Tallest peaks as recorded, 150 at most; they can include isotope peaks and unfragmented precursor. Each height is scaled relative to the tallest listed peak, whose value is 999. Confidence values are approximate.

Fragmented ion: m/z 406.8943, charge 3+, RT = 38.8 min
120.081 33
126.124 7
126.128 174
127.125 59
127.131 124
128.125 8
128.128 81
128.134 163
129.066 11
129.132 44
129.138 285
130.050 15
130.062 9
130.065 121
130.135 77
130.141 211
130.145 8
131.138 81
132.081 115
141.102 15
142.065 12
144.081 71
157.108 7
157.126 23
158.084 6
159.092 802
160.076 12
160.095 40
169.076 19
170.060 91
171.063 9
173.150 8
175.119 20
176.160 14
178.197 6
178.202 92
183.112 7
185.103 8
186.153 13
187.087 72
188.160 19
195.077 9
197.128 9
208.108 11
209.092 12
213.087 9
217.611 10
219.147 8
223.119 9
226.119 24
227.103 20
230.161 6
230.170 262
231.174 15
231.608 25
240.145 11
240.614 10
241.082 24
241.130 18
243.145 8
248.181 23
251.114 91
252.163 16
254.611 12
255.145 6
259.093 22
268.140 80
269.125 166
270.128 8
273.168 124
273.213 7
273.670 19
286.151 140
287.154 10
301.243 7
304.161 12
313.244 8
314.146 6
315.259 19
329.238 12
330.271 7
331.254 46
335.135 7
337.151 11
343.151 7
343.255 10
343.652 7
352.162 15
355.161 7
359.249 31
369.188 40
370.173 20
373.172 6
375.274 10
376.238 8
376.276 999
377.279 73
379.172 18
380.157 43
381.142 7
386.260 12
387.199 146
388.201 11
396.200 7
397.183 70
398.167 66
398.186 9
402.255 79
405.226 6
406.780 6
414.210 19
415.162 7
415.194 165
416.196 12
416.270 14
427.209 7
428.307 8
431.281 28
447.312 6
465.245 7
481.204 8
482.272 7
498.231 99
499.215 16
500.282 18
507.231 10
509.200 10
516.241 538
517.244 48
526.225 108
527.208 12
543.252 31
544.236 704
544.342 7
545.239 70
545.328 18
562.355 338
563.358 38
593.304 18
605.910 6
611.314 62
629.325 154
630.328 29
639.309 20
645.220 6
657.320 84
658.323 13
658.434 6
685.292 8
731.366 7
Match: EREELWK[TMT6plex]
Reliability: confident
Alternative assignments: none
PTMs: a TMT 6/10/11-plex tag on K7 | Monoisotopic mass: 1217.6607 Da | Share of listed intensity explained: 77% | Cleavages seen: 5 of 6 | Stretches of unproven order: E1-R2
Ions assigned: y1 = 376.276 | y2 = 562.355 | b2 = 286.151 | b3 = 415.194 | b4 = 544.236 | b5 = 657.320 | y1-17 = 359.249 | y2-18 = 544.342 | y2-17 = 545.328 | y2-17^2 = 273.168 | b2-18 = 268.140 | b2-17 = 269.125 | b3-18 = 397.183 | b3-17 = 398.167 | b4-18 = 526.225 | b4-17 = 527.208 | b5-18 = 639.309 | a3 = 387.199 | a4 = 516.241 | a5 = 629.325 | int. EE-18 = 241.082 | int. EE = 259.093 | imm. W = 159.092 | whole tag = 230.170 | reporter ion = 126.124 | reporter ion = 126.128 | reporter ion = 127.125 | reporter ion = 127.131 | reporter ion = 128.125 | reporter ion = 128.128 | reporter ion = 128.134 | reporter ion = 129.132 | reporter ion = 129.138 | reporter ion = 130.135 | reporter ion = 130.141 | reporter ion = 130.145 | reporter ion = 131.138 | imm. W M+1 = 160.095 | whole tag M+1 = 231.174 | b2-17 M+1 = 270.128 | y2-17^2 M+1 = 273.670 | b2 M+1 = 287.154 | y1 M+1 = 377.279 | a3 M+1 = 388.201 | b3-18 M+1 = 398.186 | b3 M+1 = 416.196 | a4 M+1 = 517.244 | b4 M+1 = 545.239 | y2 M+1 = 563.358 | a5 M+1 = 630.328 | b5 M+1 = 658.323

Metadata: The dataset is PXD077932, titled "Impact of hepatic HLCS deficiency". Sampled organism(s): Mus musculus. Experimental condition: run type: fraction series; material: liver; genotype: Hlcs floxed; time: 24 h fasted; tmt mix: eGFP-injected control and iCre-injected Hlcs liver knockout; fraction: 9. Cleavage enzyme: trypsin. Instrument and fragmentation method: Orbitrap Fusion Lumos, HCD.